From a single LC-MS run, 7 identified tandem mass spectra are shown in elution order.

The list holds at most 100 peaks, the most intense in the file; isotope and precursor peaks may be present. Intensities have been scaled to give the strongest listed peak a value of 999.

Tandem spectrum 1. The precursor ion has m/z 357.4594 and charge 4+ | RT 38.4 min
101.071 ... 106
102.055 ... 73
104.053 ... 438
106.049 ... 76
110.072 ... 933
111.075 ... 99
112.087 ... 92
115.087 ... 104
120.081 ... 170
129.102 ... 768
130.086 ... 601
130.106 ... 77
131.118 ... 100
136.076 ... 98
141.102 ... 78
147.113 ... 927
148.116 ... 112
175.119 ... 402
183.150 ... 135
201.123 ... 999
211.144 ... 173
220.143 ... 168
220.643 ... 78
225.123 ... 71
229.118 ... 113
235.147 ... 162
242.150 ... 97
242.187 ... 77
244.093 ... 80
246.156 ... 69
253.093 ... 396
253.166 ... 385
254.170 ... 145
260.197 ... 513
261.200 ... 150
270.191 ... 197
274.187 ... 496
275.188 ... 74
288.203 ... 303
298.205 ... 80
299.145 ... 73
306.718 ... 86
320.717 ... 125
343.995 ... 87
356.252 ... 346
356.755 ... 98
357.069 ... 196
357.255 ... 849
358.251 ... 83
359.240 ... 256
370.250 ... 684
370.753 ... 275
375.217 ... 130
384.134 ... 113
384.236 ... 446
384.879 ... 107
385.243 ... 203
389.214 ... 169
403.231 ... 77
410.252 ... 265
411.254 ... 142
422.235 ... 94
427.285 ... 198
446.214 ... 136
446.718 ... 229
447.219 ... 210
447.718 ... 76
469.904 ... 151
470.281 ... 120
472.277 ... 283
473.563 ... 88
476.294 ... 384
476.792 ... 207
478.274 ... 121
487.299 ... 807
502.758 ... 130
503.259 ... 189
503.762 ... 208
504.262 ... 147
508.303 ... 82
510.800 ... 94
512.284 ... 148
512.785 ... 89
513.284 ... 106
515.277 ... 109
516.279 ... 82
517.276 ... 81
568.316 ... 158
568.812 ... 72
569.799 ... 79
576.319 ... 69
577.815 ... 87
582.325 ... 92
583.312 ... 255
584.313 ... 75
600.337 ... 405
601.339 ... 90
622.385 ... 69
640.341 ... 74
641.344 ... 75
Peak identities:
370.25 → b6^2
274.19 → y2
175.12 → y1
476.29 → b8^2
370.75 → b6^2 M+1
476.79 → b8^2 M+1
389.21 → y3
568.32 → b10-H2O^2
320.72 → b5^2
510.80 → b9-H2O^2
112.09 → immonium R-NH3
275.19 → y2 M+1
Top hit: TLRRLVPDSDVR
Probability correct: 0.90

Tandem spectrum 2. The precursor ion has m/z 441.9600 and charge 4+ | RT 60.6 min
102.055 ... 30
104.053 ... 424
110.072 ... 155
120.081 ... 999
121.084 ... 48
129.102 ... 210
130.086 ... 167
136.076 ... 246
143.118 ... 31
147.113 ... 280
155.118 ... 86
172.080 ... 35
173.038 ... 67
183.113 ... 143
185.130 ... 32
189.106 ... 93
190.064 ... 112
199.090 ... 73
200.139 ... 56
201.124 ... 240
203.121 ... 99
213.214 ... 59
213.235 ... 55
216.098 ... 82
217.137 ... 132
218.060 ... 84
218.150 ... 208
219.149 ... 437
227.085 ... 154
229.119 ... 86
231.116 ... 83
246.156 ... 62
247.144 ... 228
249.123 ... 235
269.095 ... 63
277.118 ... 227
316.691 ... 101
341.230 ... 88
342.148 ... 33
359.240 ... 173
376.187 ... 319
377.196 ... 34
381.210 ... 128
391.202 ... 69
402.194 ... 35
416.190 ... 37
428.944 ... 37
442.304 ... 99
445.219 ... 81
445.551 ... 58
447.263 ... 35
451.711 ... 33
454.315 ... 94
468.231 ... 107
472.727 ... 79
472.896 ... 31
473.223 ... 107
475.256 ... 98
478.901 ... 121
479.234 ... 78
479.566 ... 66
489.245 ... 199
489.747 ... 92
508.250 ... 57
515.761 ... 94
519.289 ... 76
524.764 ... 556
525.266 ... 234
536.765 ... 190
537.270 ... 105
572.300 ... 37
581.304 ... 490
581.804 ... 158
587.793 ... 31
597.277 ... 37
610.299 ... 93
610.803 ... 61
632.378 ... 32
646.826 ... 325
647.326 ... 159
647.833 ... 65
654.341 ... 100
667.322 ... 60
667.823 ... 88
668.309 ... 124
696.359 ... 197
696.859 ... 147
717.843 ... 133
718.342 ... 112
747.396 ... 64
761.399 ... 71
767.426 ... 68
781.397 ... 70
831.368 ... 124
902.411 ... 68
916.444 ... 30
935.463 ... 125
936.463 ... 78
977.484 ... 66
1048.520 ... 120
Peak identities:
120.08 → immonium F
104.05 → immonium M
147.11 → y1
129.10 → y1-H2O
536.77 → y9^2
130.09 → y1-NH3
110.07 → immonium H
717.84 → y12^2
935.46 → y8
478.90 → y12^3
718.34 → y12^2 M+1
190.06 → a2
468.23 → y8^2
537.27 → y9^2 M+1
316.69 → y5^2
610.30 → y10^2
667.82 → y11^2 M+1
218.06 → b2
445.22 → y11^3
936.46 → y8 M+1
479.23 → y12^3 M+1
519.29 → y4
479.57 → y12^3 M+2
747.40 → y6
610.80 → y10^2 M+1
667.32 → y11^2
445.55 → y11^3 M+1
121.08 → immonium F M+1
632.38 → y5
Top hit: NCLTNFHGMDLTRDK
Probability correct: 0.99
Likely interfering peptide: VFEVMLATDRSHYAK/4 at m/z 442.48, with y2 218.15, b2 247.14, b3 376.19, b4 475.26, y8 977.48, y9 1048.52

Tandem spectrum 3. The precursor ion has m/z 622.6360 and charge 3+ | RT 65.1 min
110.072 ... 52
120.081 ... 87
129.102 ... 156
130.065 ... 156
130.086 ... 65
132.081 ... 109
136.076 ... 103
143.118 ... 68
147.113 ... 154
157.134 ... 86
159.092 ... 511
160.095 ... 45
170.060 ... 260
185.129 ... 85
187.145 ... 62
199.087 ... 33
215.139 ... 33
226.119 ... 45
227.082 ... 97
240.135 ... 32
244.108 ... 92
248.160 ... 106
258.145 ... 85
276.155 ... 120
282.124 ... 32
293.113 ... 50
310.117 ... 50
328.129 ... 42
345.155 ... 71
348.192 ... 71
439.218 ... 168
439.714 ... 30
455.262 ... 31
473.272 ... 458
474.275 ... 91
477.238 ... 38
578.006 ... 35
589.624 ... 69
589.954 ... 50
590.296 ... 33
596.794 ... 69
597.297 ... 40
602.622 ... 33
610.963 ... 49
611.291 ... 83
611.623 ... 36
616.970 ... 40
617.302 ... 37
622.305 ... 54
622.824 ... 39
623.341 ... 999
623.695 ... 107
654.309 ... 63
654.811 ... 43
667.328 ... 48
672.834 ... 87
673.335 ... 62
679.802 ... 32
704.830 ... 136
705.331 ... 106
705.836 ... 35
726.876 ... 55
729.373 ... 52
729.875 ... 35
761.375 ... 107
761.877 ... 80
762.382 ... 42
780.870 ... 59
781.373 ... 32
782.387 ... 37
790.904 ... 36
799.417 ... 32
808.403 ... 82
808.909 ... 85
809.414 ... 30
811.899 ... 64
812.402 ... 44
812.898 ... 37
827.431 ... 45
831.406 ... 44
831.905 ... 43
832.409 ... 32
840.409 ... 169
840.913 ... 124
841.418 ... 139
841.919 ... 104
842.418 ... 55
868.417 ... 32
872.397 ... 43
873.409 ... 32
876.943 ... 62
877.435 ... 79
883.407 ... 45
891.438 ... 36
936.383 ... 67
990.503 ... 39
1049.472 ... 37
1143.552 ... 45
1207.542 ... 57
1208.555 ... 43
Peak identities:
159.09 → immonium W
473.27 → y4
840.41 → y15^2
129.10 → y1-H2O
147.11 → y1
841.42 → y15^2 M+2
704.83 → y12^2
840.91 → y15^2 M+1
761.38 → y13^2
705.33 → y12^2 M+1
248.16 → y2
841.92 → y15^2 M+3
244.11 → b2
474.28 → y4 M+1
672.83 → y12-CH4SO^2
761.88 → y13^2 M+1
345.16 → b3
596.79 → y10^2
130.09 → y1-NH3
811.90 → y14^2
654.31 → y11^2
673.34 → y12-CH4SO^2 M+1
622.31 → y11-CH4SO^2
729.37 → y13-CH4SO^2
160.10 → immonium W M+1
812.40 → y14^2 M+1
831.41 → y15-H2O^2
831.91 → y15-H2O^2 M+1
654.81 → y11^2 M+1
762.38 → y13^2 M+2
597.30 → y10^2 M+1
990.50 → y8
812.90 → y14^2 M+2
891.44 → y7
729.88 → y13-CH4SO^2 M+1
705.84 → y12^2 M+2
832.41 → y15-H2O^2 M+2
455.26 → y4-H2O
Top hit: WGTLTDCVVM(ox)RDPQTK
Probability correct: 0.99

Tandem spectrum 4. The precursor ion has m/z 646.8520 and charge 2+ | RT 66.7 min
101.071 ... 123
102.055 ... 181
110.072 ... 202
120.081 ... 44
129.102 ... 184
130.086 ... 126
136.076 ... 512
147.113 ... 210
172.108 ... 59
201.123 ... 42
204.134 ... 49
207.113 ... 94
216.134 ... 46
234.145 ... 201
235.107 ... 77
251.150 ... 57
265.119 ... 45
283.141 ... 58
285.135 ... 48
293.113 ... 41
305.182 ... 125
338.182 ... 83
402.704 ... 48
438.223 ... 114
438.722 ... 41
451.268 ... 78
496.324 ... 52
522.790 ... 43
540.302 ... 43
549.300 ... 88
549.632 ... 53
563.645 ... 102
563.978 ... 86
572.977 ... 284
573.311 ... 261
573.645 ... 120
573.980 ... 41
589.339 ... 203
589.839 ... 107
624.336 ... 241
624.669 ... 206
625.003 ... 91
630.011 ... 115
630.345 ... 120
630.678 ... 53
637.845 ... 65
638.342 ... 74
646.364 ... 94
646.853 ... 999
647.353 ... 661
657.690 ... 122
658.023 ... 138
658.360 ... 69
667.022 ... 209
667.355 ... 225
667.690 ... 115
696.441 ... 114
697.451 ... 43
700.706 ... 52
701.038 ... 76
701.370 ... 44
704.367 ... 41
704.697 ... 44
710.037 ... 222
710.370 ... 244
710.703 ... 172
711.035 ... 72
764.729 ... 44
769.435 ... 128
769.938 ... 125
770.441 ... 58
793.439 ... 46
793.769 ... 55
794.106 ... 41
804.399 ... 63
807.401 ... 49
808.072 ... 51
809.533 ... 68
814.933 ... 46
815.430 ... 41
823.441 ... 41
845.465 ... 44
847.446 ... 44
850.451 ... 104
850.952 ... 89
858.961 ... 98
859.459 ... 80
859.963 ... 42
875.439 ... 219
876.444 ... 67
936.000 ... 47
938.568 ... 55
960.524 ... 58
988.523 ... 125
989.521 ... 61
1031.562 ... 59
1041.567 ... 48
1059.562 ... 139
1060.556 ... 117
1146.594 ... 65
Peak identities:
646.85 → precursor^2
647.35 → precursor^2 M+1
136.08 → immonium Y
875.44 → b8
147.11 → y1
589.34 → y11^2
234.15 → y2
129.10 → y1-H2O
1059.56 → b10
130.09 → y1-NH3
988.52 → b9
305.18 → y3
101.07 → immonium Q
1060.56 → b10 M+1
438.22 → b8^2
589.84 → y11^2 M+1
638.34 → precursor-NH3^2
876.44 → b8 M+1
637.85 → precursor-H2O^2
1146.59 → b11
804.40 → b7
989.52 → b9 M+1
1031.56 → a10
960.52 → a9
402.70 → b7^2
216.13 → y2-H2O
847.45 → a8
438.72 → b8^2 M+1
Top hit: DARGYLQALASK
Probability correct: 0.99

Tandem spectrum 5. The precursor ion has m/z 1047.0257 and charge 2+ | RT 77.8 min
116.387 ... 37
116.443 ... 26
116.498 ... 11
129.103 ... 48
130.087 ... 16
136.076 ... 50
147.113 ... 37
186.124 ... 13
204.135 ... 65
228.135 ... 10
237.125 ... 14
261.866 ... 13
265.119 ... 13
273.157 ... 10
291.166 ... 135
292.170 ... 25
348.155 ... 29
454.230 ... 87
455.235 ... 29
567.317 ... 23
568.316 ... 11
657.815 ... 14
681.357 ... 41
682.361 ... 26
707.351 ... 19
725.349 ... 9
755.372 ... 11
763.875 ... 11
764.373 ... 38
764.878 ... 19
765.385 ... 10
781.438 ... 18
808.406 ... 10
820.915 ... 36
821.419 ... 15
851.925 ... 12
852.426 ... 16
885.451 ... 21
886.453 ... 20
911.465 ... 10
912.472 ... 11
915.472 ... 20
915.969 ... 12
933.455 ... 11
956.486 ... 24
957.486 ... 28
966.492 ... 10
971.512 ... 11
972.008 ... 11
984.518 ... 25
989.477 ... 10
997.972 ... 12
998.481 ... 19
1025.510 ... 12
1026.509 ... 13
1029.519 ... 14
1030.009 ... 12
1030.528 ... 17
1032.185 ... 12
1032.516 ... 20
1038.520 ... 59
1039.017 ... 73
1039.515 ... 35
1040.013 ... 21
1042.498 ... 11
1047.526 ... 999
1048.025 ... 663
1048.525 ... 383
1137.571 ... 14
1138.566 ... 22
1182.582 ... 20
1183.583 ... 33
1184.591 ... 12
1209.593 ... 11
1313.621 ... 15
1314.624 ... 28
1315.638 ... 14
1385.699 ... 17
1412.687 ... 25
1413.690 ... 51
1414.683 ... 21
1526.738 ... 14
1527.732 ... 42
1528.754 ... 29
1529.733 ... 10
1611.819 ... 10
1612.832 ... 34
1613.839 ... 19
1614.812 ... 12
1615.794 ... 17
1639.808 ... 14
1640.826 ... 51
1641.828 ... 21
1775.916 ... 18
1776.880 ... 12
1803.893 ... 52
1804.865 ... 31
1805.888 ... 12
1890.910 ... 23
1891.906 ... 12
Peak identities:
291.17 → y3
454.23 → y4
1039.02 → precursor-NH3^2 M+1
204.14 → y2
1038.52 → precursor-NH3^2
136.08 → immonium Y
129.10 → y1-H2O
681.36 → y6
147.11 → y1
1039.52 → precursor-NH3^2 M+2
348.16 → b3-H2O
455.24 → y4 M+1
957.49 → b8 M+1
682.36 → y6 M+1
292.17 → y3 M+1
1412.69 → b12
956.49 → b8
567.32 → y5
1040.01 → precursor-NH3^2 M+3
885.45 → b7
1182.58 → b10
886.45 → b7 M+1
130.09 → y1-NH3
1313.62 → b11
1137.57 → y10
1526.74 → b13
237.13 → a2
1639.81 → b14
265.12 → b2
186.12 → y2-H2O
1614.81 → y14
755.37 → y13-H2O^2
912.47 → y8 M+1
763.88 → b13^2
568.32 → y5 M+1
228.14 → int. NL
911.47 → y8
273.16 → y3-H2O
1611.82 → a14
Top hit: YTTLSYRAPEMVNLYSGK
Probability correct: 0.99

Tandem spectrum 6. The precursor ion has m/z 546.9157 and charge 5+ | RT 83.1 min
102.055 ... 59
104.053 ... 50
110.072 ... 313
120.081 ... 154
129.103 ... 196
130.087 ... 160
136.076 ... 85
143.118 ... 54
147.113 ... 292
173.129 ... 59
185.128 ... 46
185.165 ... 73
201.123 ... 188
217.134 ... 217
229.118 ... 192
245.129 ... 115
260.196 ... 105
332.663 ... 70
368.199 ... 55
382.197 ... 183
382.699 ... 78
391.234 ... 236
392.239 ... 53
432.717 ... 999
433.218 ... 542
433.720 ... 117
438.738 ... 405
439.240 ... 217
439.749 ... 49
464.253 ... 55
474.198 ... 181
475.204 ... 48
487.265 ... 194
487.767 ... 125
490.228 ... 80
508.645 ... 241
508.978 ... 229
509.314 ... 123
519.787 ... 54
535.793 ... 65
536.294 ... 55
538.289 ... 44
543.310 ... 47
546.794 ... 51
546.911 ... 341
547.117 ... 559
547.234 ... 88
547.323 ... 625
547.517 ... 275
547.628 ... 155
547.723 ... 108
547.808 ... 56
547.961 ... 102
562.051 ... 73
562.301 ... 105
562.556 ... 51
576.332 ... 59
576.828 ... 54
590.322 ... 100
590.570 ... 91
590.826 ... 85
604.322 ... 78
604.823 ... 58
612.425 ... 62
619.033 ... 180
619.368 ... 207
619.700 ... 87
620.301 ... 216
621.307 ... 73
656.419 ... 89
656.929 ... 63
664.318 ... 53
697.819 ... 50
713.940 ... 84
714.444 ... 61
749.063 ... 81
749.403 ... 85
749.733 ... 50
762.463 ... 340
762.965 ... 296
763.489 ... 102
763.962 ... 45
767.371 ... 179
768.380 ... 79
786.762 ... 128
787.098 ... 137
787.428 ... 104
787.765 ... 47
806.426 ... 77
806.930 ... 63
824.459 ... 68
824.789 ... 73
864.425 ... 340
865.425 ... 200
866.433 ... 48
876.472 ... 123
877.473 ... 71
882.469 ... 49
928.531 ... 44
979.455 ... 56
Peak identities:
438.74 → b8^2
762.46 → y13^2
110.07 → immonium H
762.97 → y13^2 M+1
147.11 → y1
508.65 → y13^3
508.98 → y13^3 M+1
439.24 → b8^2 M+1
619.37 → y16^3 M+1
129.10 → y1-H2O
487.27 → b9^2
382.20 → b7^2
619.03 → y16^3
130.09 → y1-NH3
787.10 → b21^3 M+1
786.76 → b21^3
487.77 → b9^2 M+1
876.47 → b8
509.31 → y13^3 M+2
260.20 → y2
787.43 → b21^3 M+2
656.42 → y11^2
619.70 → y16^3 M+2
749.40 → b20^3 M+1
713.94 → y12^2
749.06 → b20^3
604.32 → b11^2
382.70 → b7^2 M+1
824.79 → b22^3 M+1
877.47 → b8 M+1
332.66 → b6^2
824.46 → b22^3
535.79 → b10^2
714.44 → y12^2 M+1
102.06 → immonium E
604.82 → b11^2 M+1
536.29 → b10^2 M+1
664.32 → b6
749.73 → b20^3 M+2
787.77 → b21^3 M+3
543.31 → precursor-H2O^5
Top hit: HRGPSEVLPPHPDVELLRSQLILK
Probability correct: 0.99
Likely interfering peptide: IDPFGGDPFK/2 at m/z 546.77, with b2 229.12, y3 391.23, y6 620.30, y7 767.37, y8 864.43, y9 979.46

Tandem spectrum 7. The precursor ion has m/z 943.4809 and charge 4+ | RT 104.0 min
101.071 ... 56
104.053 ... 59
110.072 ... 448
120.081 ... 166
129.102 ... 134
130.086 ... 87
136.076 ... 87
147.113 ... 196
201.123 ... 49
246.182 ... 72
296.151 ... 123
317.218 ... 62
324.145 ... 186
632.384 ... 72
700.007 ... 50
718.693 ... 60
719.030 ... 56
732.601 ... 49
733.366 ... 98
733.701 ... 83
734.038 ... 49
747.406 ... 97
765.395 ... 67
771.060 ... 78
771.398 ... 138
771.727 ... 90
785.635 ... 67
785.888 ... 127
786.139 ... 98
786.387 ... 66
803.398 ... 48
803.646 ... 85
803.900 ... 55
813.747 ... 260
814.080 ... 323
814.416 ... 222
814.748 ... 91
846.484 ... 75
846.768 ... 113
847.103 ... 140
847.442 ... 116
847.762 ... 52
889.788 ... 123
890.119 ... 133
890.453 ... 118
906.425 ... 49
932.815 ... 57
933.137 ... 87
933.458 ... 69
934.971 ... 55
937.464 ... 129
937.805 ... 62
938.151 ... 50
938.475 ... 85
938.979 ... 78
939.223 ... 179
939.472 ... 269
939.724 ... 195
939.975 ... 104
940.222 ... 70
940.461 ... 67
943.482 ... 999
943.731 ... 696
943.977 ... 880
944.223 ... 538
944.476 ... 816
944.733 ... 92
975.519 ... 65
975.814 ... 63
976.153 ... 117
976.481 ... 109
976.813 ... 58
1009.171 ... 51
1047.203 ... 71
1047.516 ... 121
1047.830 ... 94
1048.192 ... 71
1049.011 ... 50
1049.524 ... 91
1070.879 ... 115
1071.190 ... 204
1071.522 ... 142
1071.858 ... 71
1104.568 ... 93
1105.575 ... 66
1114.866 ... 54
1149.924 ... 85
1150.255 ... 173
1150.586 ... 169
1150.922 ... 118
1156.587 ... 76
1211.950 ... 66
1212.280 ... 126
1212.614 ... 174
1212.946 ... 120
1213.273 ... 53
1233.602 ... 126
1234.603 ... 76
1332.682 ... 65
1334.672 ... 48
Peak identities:
943.48 → precursor^4
943.98 → precursor^4 M+2
943.73 → precursor^4 M+1
944.22 → precursor^4 M+3
110.07 → immonium H
814.08 → b20^3 M+1
939.47 → precursor-NH3^4 M+1
813.75 → b20^3
814.42 → b20^3 M+2
147.11 → y1
939.72 → precursor-NH3^4 M+2
324.15 → b2
939.22 → precursor-NH3^4
1212.61 → y31^3 M+2
1150.26 → y30^3 M+1
1150.59 → y30^3 M+2
847.10 → b21^3 M+1
771.40 → b19^3 M+1
129.10 → y1-H2O
890.12 → b22^3 M+1
1212.28 → y31^3 M+1
1233.60 → y11
889.79 → b22^3
296.15 → a2
1212.95 → y31^3 M+3
1150.92 → y30^3 M+3
890.45 → b22^3 M+2
976.15 → b24^3 M+1
847.44 → b21^3 M+2
846.77 → b21^3
976.48 → b24^3 M+2
939.98 → precursor-NH3^4 M+3
733.37 → b18^3
747.41 → y7
1104.57 → y10
814.75 → b20^3 M+3
771.73 → b19^3 M+2
130.09 → y1-NH3
1149.92 → y30^3
733.70 → b18^3 M+1
771.06 → b19^3
1234.60 → y11 M+1
846.48 → y8
246.18 → y2
632.38 → y6
1105.58 → y10 M+1
1211.95 → y31^3
975.52 → y9
1332.68 → y12
975.81 → b24^3
317.22 → y3
104.05 → immonium M
976.81 → b24^3 M+3
101.07 → immonium Q
734.04 → b18^3 M+2
Top hit: HWSDMLANPRRPIAQWHTLQVEEEVDAMLAVK
Probability correct: 0.99

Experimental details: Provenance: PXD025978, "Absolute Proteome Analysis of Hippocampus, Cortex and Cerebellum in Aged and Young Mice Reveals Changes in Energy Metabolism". The sample under study is from Mus musculus. Protease used: trypsin. Run on Q Exactive HF, fragmented with HCD.